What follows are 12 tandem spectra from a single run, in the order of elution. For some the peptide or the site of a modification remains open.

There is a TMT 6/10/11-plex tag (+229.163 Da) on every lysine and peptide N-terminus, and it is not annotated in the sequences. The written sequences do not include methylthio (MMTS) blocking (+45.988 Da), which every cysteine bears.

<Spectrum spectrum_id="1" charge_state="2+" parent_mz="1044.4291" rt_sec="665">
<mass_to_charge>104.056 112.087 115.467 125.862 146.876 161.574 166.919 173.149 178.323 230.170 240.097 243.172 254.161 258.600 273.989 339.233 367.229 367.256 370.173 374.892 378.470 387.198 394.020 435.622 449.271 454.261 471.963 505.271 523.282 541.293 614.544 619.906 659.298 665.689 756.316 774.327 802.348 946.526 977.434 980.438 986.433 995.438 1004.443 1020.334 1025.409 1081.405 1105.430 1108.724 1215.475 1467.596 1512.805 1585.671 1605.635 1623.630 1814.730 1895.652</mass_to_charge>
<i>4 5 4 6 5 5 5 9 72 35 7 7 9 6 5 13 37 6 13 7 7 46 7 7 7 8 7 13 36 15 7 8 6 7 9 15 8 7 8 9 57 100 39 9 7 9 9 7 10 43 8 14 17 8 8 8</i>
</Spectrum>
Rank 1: HSS[Phospho]PHQSEDEEEPRD
Reliability: 0.90
Calculated monoisotopic mass: 2086.8432 Da | Protein's organism: Mus musculus | Peptide ends: one end was not made by the enzyme
Fragment matches: y(3) (387.20); y(6) (774.33); y(9) (1105.43); y(12) (1467.60); b(1) (367.23); b(2) (454.26); y(3)-NH3 (370.17); y(6)-H2O (756.32); y(10)-H2O (1215.48); b(3)-H3PO4 (523.28); b(12)-H3PO4^2+ (802.35); a(1) (339.23); precursor-H3PO4^2+ (995.44); int PR (254.16); imm(R-NH3) (112.09); cleaved tag (230.17)

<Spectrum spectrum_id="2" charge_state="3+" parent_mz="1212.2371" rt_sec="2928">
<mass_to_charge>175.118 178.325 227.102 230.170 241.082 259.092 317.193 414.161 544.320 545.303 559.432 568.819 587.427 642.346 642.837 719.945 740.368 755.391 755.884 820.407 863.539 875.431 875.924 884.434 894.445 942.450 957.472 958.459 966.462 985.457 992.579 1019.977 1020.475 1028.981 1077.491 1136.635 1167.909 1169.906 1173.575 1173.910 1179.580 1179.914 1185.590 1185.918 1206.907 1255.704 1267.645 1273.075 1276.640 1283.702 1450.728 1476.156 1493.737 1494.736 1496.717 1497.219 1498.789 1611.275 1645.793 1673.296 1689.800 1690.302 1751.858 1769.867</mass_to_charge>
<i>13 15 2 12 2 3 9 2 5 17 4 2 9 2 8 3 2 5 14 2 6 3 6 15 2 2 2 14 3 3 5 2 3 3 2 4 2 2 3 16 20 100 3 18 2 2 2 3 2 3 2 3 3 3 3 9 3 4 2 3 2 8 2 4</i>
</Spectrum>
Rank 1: KFEEGSFTNS[Phospho]SDQEPEGLRPSGGDVQ[Deamidated]AAR
Reliability: 0.90
Calculated monoisotopic mass: 3633.6990 Da | Protein's organism: Mus musculus
Fragment matches: y(1) (175.12); y(3) (317.19); y(5) (545.30); y(10) (958.46); y(13)^2+ (642.84); y(15)^2+ (755.88); y(16)^2+ (820.41); y(17)^2+ (884.43); y(19)^2+ (985.46); b(1) (587.43); b(3) (863.54); b(4) (992.58); b(6) (1136.64); b(6)^2+ (568.82); b(7) (1283.70); b(9) (1498.79); y(13)-NH3 (1267.65); y(15)-NH3 (1493.74); y(17)-H2O^2+ (875.43); y(17)-NH3^2+ (875.92); y(20)-H3PO4^2+ (1019.98); y(25)-H3PO4^2+ (1273.08); b(12)-H3PO4 (1769.87); b(24)-H3PO4^2+ (1496.72); a(1) (559.43); a(7) (1255.70); precursor-H3PO4^3+ (1179.58); int EP (227.10); int EE-H2O (241.08); int EE (259.09); int PSGGD (414.16); cleaved tag (230.17); y(20)-H3PO4^2+ M+1 (1020.48); y(15)-NH3 M+1 (1494.74); b(24)-H3PO4^2+ M+1 (1497.22)

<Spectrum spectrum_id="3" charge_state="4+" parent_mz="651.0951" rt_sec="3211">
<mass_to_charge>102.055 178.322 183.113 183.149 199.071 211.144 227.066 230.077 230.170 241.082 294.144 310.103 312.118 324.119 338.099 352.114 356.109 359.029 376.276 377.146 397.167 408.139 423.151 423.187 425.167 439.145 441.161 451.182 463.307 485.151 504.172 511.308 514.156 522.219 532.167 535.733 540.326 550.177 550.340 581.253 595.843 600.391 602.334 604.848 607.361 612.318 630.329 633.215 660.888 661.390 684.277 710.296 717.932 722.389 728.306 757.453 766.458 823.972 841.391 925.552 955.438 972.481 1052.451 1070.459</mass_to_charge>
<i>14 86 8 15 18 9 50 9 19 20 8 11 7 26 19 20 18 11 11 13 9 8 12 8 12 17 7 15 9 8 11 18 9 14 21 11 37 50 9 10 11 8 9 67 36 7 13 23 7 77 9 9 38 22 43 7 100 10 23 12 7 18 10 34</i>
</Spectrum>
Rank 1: S[Phospho]TTELNDPLIEKN[Deamidated]GSSK
Reliability: 0.90
Calculated monoisotopic mass: 2600.3555 Da | Protein's organism: Mus musculus
Fragment matches: y(1) (376.28); y(2) (463.31); y(3) (550.34); y(4) (607.36); y(5) (722.39); y(6)^2+ (540.33); y(7)^2+ (604.85); y(8)^2+ (661.39); y(9)^2+ (717.93); y(10)^2+ (766.46); y(10)^3+ (511.31); y(11)^2+ (823.97); b(1) (397.17); b(4) (728.31); b(5) (841.39); b(6) (955.44); b(7) (1070.46); y(7)-H2O^2+ (595.84); y(10)-H2O^2+ (757.45); b(3)-H2O (581.25); b(4)-H3PO4 (630.33); b(4)-H2O (710.30); b(7)-H3PO4 (972.48); b(7)-H2O (1052.45); int PL-CO (183.15); int PL (211.14); int ND (230.08); int IEK (600.39); int EKN[Deamidated] (602.33); int PLIEKN[Deamidated] (925.55); imm(E) (102.06); cleaved tag (230.17)

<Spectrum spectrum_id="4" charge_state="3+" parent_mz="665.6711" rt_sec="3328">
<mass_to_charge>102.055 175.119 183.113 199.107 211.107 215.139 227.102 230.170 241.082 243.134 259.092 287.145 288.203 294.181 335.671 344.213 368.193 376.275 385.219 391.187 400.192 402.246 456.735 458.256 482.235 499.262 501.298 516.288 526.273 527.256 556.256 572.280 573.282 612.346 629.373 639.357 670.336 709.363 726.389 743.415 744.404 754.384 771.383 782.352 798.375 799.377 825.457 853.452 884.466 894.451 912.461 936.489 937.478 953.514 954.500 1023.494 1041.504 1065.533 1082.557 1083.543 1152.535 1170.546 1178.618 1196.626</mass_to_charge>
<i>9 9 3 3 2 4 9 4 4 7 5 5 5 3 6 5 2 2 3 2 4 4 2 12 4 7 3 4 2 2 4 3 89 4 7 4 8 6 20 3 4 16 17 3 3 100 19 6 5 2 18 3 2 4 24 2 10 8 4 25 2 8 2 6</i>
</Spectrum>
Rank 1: no reliable match

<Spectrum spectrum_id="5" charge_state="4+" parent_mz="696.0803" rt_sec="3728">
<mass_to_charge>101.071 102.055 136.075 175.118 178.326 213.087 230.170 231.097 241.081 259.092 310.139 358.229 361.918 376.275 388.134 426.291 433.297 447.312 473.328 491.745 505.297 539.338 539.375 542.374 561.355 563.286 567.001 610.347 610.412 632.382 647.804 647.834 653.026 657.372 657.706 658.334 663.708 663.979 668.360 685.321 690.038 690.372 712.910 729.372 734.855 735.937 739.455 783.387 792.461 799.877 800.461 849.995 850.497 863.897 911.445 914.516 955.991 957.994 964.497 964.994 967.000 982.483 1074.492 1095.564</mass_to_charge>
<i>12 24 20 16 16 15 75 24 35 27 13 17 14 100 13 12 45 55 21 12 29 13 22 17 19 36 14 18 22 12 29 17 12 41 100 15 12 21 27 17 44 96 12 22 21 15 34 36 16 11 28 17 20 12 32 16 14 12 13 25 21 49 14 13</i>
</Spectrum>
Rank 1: QFYDQALQQAVMDDDANNAK plus a potassium ion in place of a proton (+37.956 Da), site not determined
Reliability: 0.90
Protein's organism: Mus musculus
Fragment matches: y(1) (376.28); y(2) (447.31); y(3) (561.36); b(1) (358.23); b(2) (505.30); b(3) (668.36); b(4) (783.39); b(5) (911.45); b(6) (982.48); b(7) (1095.56); imm(Q) (101.07); imm(Y) (136.08); cleaved tag (230.17)

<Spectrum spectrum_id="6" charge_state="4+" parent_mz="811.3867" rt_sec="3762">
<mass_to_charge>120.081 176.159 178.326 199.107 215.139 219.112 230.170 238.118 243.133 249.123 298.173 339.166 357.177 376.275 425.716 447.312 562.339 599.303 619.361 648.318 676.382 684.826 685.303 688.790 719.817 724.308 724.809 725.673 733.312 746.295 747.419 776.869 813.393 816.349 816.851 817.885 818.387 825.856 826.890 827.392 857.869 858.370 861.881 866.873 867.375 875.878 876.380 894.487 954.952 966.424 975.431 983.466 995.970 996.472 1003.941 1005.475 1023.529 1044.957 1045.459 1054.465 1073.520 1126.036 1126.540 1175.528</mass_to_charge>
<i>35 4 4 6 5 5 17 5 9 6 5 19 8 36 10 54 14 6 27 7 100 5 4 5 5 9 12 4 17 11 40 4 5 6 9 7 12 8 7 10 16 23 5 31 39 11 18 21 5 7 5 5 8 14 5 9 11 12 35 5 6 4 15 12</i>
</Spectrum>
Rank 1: S[Phospho]FSDEREFSAPSTPTGTLEFAGGDAK
Reliability: 0.45
Other contenders: SFS[Phospho]DEREFSAPSTPTGTLEFAGGDAK, 0.40
Protein's organism: Mus musculus
Fragment matches, assuming the first: y(1) (376.28); y(2) (447.31); y(3) (562.34); y(4) (619.36); y(5) (676.38); y(6) (747.42); y(7) (894.49); y(8) (1023.53); b(4) (746.30); b(10)^2+ (733.31); b(13)^2+ (875.88); b(4)-H3PO4 (648.32); b(9)-H2O^2+ (688.79); b(10)-H2O^2+ (724.31); b(12)-H2O^2+ (816.35); b(13)-H3PO4^2+ (826.89); b(13)-H2O^2+ (866.87); b(15)-NH3^2+ (966.42); b(17)-H2O^2+ (1044.96); b(17)-NH3^2+ (1045.46); b(19)-H3PO4^2+ (1126.04); int TP (199.11); int TL (215.14); int FA (219.11); int LE (243.13); int APST (357.18); int PTGTLE (599.30); imm(F) (120.08); cleaved tag (230.17); b(10)-H2O^2+ M+1 (724.81); b(12)-H2O^2+ M+1 (816.85); b(13)-H3PO4^2+ M+1 (827.39); b(13)-H2O^2+ M+1 (867.38); b(13)^2+ M+1 (876.38)

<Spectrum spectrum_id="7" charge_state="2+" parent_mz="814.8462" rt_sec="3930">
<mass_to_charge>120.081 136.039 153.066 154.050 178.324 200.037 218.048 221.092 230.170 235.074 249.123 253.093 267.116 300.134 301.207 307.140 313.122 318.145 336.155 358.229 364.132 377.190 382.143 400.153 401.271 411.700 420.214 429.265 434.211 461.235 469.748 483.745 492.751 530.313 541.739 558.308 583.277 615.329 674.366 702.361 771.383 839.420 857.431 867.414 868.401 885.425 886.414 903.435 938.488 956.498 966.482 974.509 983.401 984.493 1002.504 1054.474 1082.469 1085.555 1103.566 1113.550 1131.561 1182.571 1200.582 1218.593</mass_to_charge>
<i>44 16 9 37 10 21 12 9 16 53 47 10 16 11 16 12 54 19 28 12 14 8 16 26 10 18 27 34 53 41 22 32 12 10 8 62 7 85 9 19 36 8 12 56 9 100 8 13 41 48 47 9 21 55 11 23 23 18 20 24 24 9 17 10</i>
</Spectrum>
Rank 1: AGAEGSS[Phospho]NVFSM[Oxidation]F
Reliability: 0.95
Calculated monoisotopic mass: 1627.6792 Da | Protein's organism: Mus musculus | Peptide ends: one end was not made by the enzyme
Fragment matches: y(2) (313.12); y(3) (400.15); b(1) (301.21); b(2) (358.23); b(3) (429.27); b(4) (558.31); b(5) (615.33); b(6) (702.36); b(8) (983.40); b(9) (1082.47); y(2)-CH4SO (249.12); y(3)-CH4SO (336.16); y(3)-H2O (382.14); b(7)-H3PO4 (771.38); b(8)-H3PO4 (885.43); b(9)-H3PO4 (984.49); b(10)-H3PO4 (1131.56); b(11)-H3PO4 (1218.59); a(3) (401.27); a(4) (530.31); a(6) (674.37); a(9) (1054.47); int SM[Oxidation] (235.07); imm(F) (120.08); cleaved tag (230.17)

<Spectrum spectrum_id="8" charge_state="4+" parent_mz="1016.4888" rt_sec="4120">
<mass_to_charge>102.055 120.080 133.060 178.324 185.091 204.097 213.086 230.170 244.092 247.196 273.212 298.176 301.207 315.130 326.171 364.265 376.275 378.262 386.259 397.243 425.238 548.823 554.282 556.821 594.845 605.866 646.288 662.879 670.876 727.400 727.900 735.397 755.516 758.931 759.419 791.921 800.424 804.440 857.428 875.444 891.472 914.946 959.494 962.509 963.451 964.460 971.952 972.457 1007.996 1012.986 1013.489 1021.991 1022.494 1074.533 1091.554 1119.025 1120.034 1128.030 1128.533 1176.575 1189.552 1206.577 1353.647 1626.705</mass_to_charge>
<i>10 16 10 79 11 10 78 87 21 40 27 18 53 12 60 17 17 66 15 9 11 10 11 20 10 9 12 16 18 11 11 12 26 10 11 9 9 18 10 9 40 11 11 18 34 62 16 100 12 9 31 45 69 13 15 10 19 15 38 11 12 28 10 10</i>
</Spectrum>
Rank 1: APKP[Oxidation]EDIDEEDDDVPDLVENFDEASKNEAN
Reliability: 0.65
Fragment matches: y(1) (133.06); y(2) (204.10); y(5) (804.44); y(6) (891.47); y(7) (962.51); y(8) (1091.55); y(9) (1206.58); y(10) (1353.65); b(1) (301.21); b(3) (755.52); b(3)^2+ (378.26); b(6)^2+ (556.82); b(8)^2+ (670.88); b(9)^2+ (735.40); b(11)^2+ (857.43); b(12)^2+ (914.95); b(13)^2+ (972.46); b(14)^2+ (1021.99); b(16)^2+ (1128.03); y(3)-H2O (315.13); y(8)-NH3 (1074.53); y(9)-NH3 (1189.55); b(13)-H2O^2+ (963.45); b(14)-H2O^2+ (1012.99); b(16)-H2O^2+ (1119.03); a(1) (273.21); int PD-CO (185.09); int PD (213.09); int EN (244.09); int PDL (326.17); int VPDL (425.24); int PDLVE (554.28); imm(E) (102.06); imm(F) (120.08); cleaved tag (230.17); b(14)^2+ M+1 (1022.49); b(16)^2+ M+1 (1128.53)

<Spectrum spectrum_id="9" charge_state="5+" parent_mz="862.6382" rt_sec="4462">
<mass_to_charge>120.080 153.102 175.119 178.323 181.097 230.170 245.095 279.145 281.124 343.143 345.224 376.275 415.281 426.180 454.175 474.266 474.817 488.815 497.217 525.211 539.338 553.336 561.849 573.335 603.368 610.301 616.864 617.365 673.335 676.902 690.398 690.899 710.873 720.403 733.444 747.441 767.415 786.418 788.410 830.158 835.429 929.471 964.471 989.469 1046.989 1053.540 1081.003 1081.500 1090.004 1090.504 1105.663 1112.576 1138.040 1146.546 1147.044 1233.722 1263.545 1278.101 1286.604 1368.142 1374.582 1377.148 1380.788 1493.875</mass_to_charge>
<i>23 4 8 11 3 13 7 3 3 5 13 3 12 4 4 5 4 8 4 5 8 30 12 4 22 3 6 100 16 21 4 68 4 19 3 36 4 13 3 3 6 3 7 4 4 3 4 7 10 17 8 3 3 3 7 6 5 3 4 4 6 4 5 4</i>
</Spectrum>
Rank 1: unknown

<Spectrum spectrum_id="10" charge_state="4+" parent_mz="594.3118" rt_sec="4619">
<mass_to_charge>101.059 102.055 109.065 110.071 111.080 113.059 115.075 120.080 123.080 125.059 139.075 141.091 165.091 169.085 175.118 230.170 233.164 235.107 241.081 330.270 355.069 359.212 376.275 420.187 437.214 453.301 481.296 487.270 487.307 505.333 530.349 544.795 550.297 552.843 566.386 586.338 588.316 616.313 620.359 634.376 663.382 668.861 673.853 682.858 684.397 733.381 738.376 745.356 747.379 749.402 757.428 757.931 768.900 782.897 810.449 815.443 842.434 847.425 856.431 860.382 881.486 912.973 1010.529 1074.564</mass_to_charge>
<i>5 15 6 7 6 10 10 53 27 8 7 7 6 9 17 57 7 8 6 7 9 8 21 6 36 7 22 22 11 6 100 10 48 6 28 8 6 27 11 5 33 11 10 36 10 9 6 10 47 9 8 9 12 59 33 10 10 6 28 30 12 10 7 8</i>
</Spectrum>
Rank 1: EQQ[Deamidated]EDFKEAFLLFDR
Reliability: 0.98
Calculated monoisotopic mass: 2373.2258 Da | Protein's organism: Mus musculus
Fragment matches: y(1) (175.12); y(3) (437.21); y(4) (550.30); y(5) (663.38); y(6) (810.45); y(7) (881.49); y(8) (1010.53); y(9)^2+ (684.40); y(10)^2+ (757.93); y(11)^2+ (815.44); b(1) (359.21); b(2) (487.27); b(3) (616.31); b(4) (745.36); b(5) (860.38); b(7)^2+ (682.86); b(8)^2+ (747.38); b(9)^2+ (782.90); b(10)^2+ (856.43); b(11)^2+ (912.97); y(3)-NH3 (420.19); b(7)-H2O^2+ (673.85); b(8)-H2O^2+ (738.38); b(10)-H2O^2+ (847.43); a(3) (588.32); int KE (487.31); int FK (505.33); int DFK (620.36); int FKE (634.38); int EDFK (749.40); imm(E) (102.06); imm(F) (120.08); cleaved tag (230.17)

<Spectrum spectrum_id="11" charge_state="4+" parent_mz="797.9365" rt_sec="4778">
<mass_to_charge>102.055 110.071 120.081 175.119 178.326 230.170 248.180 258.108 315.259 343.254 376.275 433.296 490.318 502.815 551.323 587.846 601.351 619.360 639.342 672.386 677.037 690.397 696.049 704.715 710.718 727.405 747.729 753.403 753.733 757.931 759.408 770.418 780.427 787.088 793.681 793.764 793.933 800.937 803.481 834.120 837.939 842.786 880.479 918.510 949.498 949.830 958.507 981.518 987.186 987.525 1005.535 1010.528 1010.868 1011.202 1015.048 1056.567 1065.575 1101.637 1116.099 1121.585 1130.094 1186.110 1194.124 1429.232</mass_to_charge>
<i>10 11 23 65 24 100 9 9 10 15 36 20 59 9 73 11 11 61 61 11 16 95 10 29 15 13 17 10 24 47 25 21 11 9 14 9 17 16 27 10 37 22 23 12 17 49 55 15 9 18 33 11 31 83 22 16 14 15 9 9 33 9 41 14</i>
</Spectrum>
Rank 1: IEFS[Dehydrated]KEQQEDFKEAFLLFDR
Reliability: 0.60
Other contenders: RENKNLQQEISDLTEQIAEGGK via the M+1 peak, 0.15; IEFSKE[Dehydrated]QQEDFKEAFLLFDR, 0.10; IE[Dehydrated]FSKEQQEDFKEAFLLFDR, 0.10
Fragment matches, assuming the first: y(1) (175.12); y(8) (1010.53); y(10)^2+ (757.93); y(19)^3+ (949.50); b(1) (343.25); b(3) (619.36); b(6)^2+ (587.85); b(9)^2+ (780.43); b(10)^2+ (837.94); b(14)^3+ (793.76); b(15)^3+ (842.79); b(16)^3+ (880.48); b(19)^3+ (1005.54); b(3)-H2O (601.35); a(1) (315.26); precursor-NH3^4+ (793.68); imm(E) (102.06); imm(F) (120.08); cleaved tag (230.17); precursor-NH3^4+ M+1 (793.93); y(19)^3+ M+1 (949.83)

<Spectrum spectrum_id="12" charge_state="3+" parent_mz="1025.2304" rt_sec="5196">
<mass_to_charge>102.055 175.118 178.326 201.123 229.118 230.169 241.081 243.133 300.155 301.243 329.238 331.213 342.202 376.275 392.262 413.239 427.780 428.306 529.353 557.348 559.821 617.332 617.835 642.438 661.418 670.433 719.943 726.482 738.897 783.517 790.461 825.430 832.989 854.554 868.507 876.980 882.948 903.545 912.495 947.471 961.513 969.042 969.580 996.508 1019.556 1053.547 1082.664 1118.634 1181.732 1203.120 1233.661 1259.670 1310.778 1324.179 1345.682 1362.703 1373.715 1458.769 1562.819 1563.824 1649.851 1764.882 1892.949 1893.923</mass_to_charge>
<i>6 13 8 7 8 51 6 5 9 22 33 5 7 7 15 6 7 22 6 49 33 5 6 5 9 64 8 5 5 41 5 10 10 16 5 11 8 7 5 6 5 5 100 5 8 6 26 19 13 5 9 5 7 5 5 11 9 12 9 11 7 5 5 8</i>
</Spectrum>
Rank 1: VVELLADIVQN[Deamidated]SSLEDSQIEKER
Reliability: 0.80
Other contenders: VVELLADIVQ[Deamidated]NSSLEDSQIEKER, 0.15
Protein's organism: Mus musculus
Fragment matches, assuming the first: y(1) (175.12); y(3) (661.42); y(3)^2+ (331.21); y(4) (790.46); y(5) (903.55); y(7) (1118.63); y(7)^2+ (559.82); y(8) (1233.66); y(8)^2+ (617.33); y(9) (1362.70); y(11) (1562.82); y(12) (1649.85); y(12)^2+ (825.43); y(13) (1764.88); y(13)^2+ (882.95); y(14) (1892.95); y(15)^2+ (996.51); b(1) (329.24); b(2) (428.31); b(3) (557.35); b(4) (670.43); b(5) (783.52); b(6) (854.55); b(7) (969.58); b(8) (1082.66); b(9) (1181.73); y(9)-NH3 (1345.68); y(10)-NH3 (1458.77); a(1) (301.24); a(3) (529.35); a(4) (642.44); precursor-NH3^3+ (1019.56); int SL (201.12); int VE (229.12); int EL (243.13); int LAD (300.16); int VEL (342.20); int LLAD (413.24); imm(E) (102.06); cleaved tag (230.17); y(8)^2+ M+1 (617.84); y(11) M+1 (1563.82)

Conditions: Sample from Mus musculus. Tissue proteins extracted, trypsin digested, TMT 10-plex labeled and pooled; acetyl-lysine immunoaffinity enrichment, then TiO2 phosphopeptide enrichment of flow-through; 2D nanoLC-MS/MS on Dionex UltiMate 3000 with Orbitrap Fusion Lumos, MS2 quantification. Recorded for this sample: strain: C57BL/6J; material: quadriceps muscle; extract: TiO2 phosphopeptide enrichment (acetyl-lysine flow-through); sex: female; mixed groups: young, aged, aged + Corylin, pooled reference. Digestion: trypsin. The instrument was Orbitrap Fusion Lumos.